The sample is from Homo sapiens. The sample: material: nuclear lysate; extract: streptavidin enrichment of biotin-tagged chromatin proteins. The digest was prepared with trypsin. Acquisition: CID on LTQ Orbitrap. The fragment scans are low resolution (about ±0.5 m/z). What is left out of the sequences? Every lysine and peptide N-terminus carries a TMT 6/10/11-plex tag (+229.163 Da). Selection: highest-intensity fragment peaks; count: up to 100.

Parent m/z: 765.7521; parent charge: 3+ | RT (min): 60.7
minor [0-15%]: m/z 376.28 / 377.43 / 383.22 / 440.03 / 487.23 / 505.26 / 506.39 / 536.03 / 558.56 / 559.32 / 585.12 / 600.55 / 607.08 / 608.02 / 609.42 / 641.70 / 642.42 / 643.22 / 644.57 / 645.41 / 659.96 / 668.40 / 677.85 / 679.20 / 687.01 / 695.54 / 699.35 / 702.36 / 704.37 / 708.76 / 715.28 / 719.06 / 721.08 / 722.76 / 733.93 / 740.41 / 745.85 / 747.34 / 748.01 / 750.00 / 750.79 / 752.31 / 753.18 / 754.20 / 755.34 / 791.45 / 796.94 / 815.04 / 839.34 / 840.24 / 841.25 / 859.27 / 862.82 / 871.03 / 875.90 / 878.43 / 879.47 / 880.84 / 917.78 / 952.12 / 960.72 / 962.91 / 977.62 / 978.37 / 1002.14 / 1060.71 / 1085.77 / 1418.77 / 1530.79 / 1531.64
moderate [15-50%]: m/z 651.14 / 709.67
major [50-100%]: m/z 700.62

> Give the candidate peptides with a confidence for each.
1) SHMPGTYLTTVIPYEK [99%]

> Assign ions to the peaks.
mz,ion
376.28,y1
377.43,y1 isotope
383.22,y4^2+
440.03,y5^2+
505.26,y2
506.39,y2 isotope
609.42,b9^2+
651.14,b10-H2O^2+ or y3-NH3
659.96,b10^2+
668.40,y3
700.62,b11-H2O^2+
709.67,b11^2+
747.34,y4-H2O
878.43,y5
879.47,y5 isotope

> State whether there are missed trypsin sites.
Zero.

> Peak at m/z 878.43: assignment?
The peak at m/z 878.43 is the ion y5, which here means the last 5 residues (IPYEK), charge 1+.

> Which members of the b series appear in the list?
b9, b10 and b11.